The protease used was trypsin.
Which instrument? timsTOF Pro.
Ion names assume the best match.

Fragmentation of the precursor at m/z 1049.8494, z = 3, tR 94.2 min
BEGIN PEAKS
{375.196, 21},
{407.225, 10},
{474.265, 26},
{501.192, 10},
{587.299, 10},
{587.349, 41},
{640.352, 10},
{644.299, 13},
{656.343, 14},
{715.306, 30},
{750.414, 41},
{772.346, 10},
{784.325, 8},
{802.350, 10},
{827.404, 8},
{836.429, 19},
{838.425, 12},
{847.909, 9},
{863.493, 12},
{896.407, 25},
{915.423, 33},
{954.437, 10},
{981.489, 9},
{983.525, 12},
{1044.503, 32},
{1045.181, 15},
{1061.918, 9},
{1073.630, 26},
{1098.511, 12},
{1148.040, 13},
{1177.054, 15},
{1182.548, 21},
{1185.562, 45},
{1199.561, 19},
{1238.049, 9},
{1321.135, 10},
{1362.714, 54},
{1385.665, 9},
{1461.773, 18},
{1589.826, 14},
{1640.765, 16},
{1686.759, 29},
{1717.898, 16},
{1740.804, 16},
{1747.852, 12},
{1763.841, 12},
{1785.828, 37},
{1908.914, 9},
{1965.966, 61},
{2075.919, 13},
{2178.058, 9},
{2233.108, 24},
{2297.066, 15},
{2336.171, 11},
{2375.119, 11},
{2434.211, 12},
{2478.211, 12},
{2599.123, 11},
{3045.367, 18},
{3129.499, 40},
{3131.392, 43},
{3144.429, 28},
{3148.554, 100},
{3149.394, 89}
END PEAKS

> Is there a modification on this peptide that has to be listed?
Yes. Modification entry: oxidation on M4 and carbamidomethylation on C17.

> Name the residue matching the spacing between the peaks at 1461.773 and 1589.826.
Delta = 128.053; match: glutamine (Q) (residue mass 128.059).

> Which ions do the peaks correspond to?
375.196 is y3+, 474.265 is y4+, 587.349 is y5+, 750.414 is y6+, 863.493 is y7+, 1073.630 is y9+, 1362.714 is y11+, 1461.773 is y12+, 1589.826 is y13+, 1717.898 is y14+, 981.489 is y16++, 2233.108 is y19+, 715.306 is b6+, 802.350 is b7+, 915.423 is b8+, 1686.759 is b15+, 1785.828 is b16+, 784.325 is b7-H2O+, 501.192 is internal-DEQQ

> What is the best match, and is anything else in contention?
VFSM[+15.9949]AYSITGIDEQQVC[+57.0215]EPLLYLVNNK
Confidence in the match: 99%
Probable co-eluting peptide: LPM[+15.9949]VAQPC[+57.0215]TGQPPIWAFDSTVGLC[+57.0215]VPYK/3 at m/z 1050.18, with 407.225 is y3+, 656.343 is b6+, 836.429 is y7+, 1385.665 is y12+